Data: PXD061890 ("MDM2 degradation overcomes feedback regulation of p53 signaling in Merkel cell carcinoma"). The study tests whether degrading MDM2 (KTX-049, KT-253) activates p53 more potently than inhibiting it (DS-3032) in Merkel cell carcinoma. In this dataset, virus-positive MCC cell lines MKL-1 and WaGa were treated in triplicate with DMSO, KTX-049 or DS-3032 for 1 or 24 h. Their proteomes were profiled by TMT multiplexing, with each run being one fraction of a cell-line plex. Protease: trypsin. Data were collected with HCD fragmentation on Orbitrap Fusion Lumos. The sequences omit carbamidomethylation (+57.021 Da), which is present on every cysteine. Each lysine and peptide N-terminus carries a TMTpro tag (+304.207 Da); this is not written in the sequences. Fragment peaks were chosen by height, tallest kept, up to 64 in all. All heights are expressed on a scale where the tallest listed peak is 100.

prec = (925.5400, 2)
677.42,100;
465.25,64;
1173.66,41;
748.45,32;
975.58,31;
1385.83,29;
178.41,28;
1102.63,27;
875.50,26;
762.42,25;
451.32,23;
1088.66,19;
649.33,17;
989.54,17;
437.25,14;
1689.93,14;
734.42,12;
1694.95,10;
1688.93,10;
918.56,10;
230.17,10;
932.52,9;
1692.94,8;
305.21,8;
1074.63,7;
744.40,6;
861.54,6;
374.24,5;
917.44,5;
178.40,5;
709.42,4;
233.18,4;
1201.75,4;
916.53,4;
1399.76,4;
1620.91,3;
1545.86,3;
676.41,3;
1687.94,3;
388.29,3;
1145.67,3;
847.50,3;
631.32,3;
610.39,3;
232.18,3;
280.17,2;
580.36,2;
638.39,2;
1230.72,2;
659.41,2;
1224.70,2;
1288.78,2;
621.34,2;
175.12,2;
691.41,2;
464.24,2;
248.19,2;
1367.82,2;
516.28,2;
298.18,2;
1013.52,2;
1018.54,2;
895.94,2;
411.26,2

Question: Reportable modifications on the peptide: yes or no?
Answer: No, none.

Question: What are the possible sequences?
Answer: CPSILGGLAPEK
ID confidence: firm

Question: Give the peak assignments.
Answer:
ion	m/z
y3	677.42
b1	465.25
b9	1173.66
y4	748.45
y7	975.58
y11	1385.83
b8	1102.63
b5	875.50
b4	762.42
y1	451.32
y8	1088.66
b3	649.33
b7	989.54
a1	437.25
a4	734.42
y6	918.56
b6	932.52
cleaved tag	305.21
a8	1074.63
b4-H2O	744.40
y5	861.54
y9	1201.75
prec-H2O++	916.53
b11	1399.76
a9	1145.67
a5	847.50
b3-H2O	631.32
PSI-H2O internal	280.17
y2	580.36
y3-H2O	659.41
y10	1288.78
a3	621.34
y11-H2O	1367.82
PSI internal	298.18
PSIL internal	411.26